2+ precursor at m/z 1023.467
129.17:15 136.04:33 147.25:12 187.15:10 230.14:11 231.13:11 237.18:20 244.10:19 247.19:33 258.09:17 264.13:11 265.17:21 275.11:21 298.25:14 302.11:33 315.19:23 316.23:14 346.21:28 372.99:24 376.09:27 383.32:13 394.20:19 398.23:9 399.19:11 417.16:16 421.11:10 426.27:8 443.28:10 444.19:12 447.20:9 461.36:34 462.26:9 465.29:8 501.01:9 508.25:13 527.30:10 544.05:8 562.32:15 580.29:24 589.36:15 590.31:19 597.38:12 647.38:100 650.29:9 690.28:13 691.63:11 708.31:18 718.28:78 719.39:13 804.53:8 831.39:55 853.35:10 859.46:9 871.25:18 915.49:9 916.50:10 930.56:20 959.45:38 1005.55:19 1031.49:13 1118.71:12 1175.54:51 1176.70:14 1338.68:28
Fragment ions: y1+ +K (147.25) | y2+ +Q (275.11) | y3+ +A (346.21) | y4+ +D (461.36) | y5+ +E (590.31) | y6+ +G (647.38) | y7+ +A (718.28) | y8+ +I (831.39) | y9+ +V (930.56) | y10+ +T (1031.49) | y11+ +S (1118.71) | y12+ +G (1175.54) | y13+ +Y (1338.68) | b2+ +YT (265.17) | b3+ +E (394.20) | b4+ +A (465.29) | b5+ +D (580.29) | b6+ +Q (708.31) | b7+ +Y (871.25) | y1-H2O+ (129.17) | y4-H2O+ (443.28) | y4-NH3+ (444.19) | b2-H2O+ (247.19) | b3-H2O+ (376.09) | b4-H2O+ (447.20) | b5-H2O+ (562.32) | b6-H2O+ (690.28) | b7-H2O+ (853.35) | a2+ (237.18) | y4+ isotope (462.26) | y7+ isotope (719.39) | y12+ isotope (1176.70)
Leading candidate: YTEADQYGSTVIAGEDAQK
Estimated confidence: confident
Formula: C87H132N22O35; Calculated monoisotopic mass: 2044.9225 Da; Intensity explained: 62%; Cleavages seen: 17 of 18; Measured neutral mass: 2044.919 Da; Order taken from the database: Y1-T2

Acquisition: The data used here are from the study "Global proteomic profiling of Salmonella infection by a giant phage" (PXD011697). In terms of species, the sample is from Salmonella phage SPN3US. The sample: material: cells; medium: M9CA medium with glucose. Protease: trypsin. The peptides were measured on Orbitrap Fusion Lumos. Fragments were measured at unit resolution, so match them within 0.5 m/z.